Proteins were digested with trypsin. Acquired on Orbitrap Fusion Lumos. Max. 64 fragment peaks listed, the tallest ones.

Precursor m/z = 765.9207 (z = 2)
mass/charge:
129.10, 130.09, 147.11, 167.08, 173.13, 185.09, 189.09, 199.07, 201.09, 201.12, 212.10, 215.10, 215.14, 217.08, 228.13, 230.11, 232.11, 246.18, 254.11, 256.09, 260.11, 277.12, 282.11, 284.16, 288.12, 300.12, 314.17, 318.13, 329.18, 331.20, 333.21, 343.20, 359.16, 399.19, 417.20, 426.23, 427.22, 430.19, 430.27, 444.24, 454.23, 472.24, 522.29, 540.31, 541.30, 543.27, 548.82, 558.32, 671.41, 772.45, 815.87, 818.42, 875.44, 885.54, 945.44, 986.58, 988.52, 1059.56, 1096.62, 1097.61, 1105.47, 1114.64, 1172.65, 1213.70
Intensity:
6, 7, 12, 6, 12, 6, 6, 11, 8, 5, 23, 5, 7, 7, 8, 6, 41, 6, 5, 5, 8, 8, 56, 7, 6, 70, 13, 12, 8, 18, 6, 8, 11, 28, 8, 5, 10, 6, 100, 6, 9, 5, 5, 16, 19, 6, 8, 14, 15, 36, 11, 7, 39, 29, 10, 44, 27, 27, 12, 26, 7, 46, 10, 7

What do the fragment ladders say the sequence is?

Precursor: m/z 765.9207; charge: 2+; neutral mass: 1529.827 Da.

In the y series, reading runs from the C-terminus and begins at water plus a proton (19.018):
y1 147.11: +128.09 = K
y2 246.18: +99.07 = V
y3 333.21: +87.03 = S
y4 430.27: +97.06 = P
y5 558.32: +128.05 = Q
y6 671.41: +113.09 = L/I
y7 772.45: +101.04 = T
y8 885.54: +113.09 = L/I
y9 986.58: +101.04 = T
y10 1114.64: +128.06 = Q
y11 1213.70: +99.06 = V
Intact peptide (MH+) less the final y ion: 317.13 = possibly M + W

Stepping through the b ions from the N-terminus, beginning from a proton (1.007):
b2 217.08: +216.07 = possibly D + T, or E + S
b3 318.13: +101.05 = T
b4 417.20: +99.07 = V

These steps get as far as (216.07 Da)TVQTLTLQPSVK, leaving the gaps open. L = Leu or Ile.

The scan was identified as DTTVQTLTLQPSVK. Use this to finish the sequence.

216.07 = DT (calculated 216.075)
Whole peptide: calculated 1529.830 Da, measured 1529.827.

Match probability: 99%
Fragment ions: 129.10 = y1-H2O | 130.09 = y1-NH3 | 147.11 = y1 | 167.08 = int PS-H2O | 173.13 = int TV-CO | 185.09 = int PS | 189.09 = a2 | 199.07 = b2-H2O | 201.12 = int TV | 215.14 = int TL | 217.08 = b2 | 228.13 = int VQ | 246.18 = y2 | 284.16 = int PSV | 300.12 = b3-H2O | 318.13 = b3 | 329.18 = int TVQ | 333.21 = y3 | 343.20 = int QTL | 399.19 = b4-H2O | 417.20 = b4 | 426.23 = int LQPS | 430.27 = y4 | 444.24 = int QTLT | 540.31 = y5-H2O | 541.30 = y5-NH3 | 548.82 = y10-H2O(2+) | 558.32 = y5 | 671.41 = y6 | 772.45 = y7 | 885.54 = y8 | 986.58 = y9 | 1096.62 = y10-H2O | 1097.61 = y10-NH3 | 1114.64 = y10 | 1213.70 = y11
Likely co-fragmented peptide: ASAELALGENSEVLK [z=2] - 230.11 = b3 | 359.16 = b4 | 472.24 = b5 | 543.27 = b6 | 875.44 = y8 | 988.52 = y9 | 1059.56 = y10 | 1172.65 = y11